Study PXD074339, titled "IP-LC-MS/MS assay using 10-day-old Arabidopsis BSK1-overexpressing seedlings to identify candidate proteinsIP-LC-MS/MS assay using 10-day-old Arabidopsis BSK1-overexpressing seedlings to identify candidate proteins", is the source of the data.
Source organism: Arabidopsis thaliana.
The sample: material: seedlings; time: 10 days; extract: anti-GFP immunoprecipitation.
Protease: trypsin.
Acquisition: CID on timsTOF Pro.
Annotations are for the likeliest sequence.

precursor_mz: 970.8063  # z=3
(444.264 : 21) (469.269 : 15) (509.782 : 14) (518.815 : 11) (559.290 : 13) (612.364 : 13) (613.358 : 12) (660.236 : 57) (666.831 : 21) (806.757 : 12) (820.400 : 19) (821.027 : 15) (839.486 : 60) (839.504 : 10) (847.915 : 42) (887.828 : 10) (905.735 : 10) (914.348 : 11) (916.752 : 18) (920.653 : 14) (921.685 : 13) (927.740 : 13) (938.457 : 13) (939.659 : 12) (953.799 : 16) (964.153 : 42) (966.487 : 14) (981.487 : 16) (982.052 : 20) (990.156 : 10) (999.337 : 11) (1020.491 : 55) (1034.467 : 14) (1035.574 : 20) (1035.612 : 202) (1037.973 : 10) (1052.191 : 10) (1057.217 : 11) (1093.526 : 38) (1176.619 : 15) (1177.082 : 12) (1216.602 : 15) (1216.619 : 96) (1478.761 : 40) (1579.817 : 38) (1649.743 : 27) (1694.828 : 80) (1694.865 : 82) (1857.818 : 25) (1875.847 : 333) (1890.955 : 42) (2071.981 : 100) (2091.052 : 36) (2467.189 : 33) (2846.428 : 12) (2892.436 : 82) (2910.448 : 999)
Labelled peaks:
  444.26 y4
  559.29 y5
  820.40 y7
  1020.49 y9
  1216.60 y11
  1649.74 y15
  1875.85 y17
  2071.98 y19
  612.36 b6
  839.49 b8
  1035.61 b10
  1478.76 b14
  1579.82 b15
  1694.83 b16
  847.92 b16^2
  1890.96 b18
  981.49 b19^2
  2091.05 b20
  2467.19 b23
  1857.82 y17-H2O
  509.78 b10-NH3^2
  2910.45 parent
  660.24 PEGC(cam)TD internal
Candidates: {"KGAQQVNLPVPEGC(cam)TDPVAENFDPTAR": "highly likely"}
PTMs: carbamidomethylation on C14; Chemical formula: C124H196N36O43S; Matched intensity: 76%; Bond coverage: 12 of 26; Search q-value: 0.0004; Precursor neutral mass: 2909.397 Da; Termini: one end was not made by the enzyme; Order taken from the database: K1-V6, N7-L8, P9-V10, P11-E12, G13-C14, P17-V18, N21-F22, P24-R27